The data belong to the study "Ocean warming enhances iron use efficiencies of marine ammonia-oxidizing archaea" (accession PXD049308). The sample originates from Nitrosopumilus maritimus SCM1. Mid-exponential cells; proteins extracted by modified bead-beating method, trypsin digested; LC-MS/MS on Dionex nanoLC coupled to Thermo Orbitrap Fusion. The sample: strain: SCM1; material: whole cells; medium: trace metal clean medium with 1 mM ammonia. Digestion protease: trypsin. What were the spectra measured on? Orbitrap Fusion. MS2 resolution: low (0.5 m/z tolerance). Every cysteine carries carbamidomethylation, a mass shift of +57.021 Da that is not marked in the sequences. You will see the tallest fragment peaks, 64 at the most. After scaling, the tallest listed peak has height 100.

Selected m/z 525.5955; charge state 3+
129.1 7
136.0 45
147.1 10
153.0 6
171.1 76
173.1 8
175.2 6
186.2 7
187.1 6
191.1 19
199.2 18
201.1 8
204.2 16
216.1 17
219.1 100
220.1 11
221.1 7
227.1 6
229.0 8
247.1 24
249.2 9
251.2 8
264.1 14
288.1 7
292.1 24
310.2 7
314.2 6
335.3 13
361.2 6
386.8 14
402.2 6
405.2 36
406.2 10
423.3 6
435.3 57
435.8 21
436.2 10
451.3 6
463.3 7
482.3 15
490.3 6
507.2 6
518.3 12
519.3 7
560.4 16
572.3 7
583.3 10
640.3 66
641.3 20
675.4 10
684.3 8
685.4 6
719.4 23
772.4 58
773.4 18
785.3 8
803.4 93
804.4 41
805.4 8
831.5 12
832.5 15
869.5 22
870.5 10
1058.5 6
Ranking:
#1 CMIISTPPDLHYK (prob. 0.99)
Formula: C70H111N17O20S2
Calculated mass: 1573.7633 Da
Mass error: +0.9 ppm
Backbone bonds with an ion: 9 of 12
Source protein: Oxidoreductase domain protein (Nmar_0153, A9A1T0)
Observed mass: 1573.765 Da
Order not fixed by the main ion series: C1-M2, S5-T6, L10-H11
Fragment annotation:
147.1  y1 +K
310.2  y2 +Y
560.4  y4 +LH
675.4  y5 +D
772.4  y6 +P
386.8  y6^2
869.5  y7 +P
435.3  y7^2
292.1  b2 +CM
405.2  b3 +I
518.3  b4 +I
803.4  b7 +STP
402.2  b7^2
129.1  y1-H2O
785.3  b7-H2O
264.1  a2
490.3  a4
136.0  imm(Y)
406.2  b3+i
773.4  y6+i
804.4  b7+i
870.5  y7+i